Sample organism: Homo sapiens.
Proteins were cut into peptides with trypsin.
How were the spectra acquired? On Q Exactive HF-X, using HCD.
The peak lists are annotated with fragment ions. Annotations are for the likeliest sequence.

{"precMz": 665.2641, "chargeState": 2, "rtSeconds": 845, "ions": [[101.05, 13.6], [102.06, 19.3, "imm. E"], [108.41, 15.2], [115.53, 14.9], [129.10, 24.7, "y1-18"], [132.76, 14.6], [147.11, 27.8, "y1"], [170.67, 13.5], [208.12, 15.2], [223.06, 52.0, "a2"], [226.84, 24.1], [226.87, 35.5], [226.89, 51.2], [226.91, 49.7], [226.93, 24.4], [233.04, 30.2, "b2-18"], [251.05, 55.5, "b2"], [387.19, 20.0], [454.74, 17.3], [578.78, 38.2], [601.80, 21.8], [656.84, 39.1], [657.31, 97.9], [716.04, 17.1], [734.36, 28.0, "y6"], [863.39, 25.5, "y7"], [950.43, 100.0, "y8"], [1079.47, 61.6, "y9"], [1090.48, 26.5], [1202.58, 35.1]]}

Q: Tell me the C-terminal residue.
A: The residue is lysine (K).

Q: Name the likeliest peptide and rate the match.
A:
1. C[+45.9877]TESEEEEVTK (99%)

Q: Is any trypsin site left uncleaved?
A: No, none.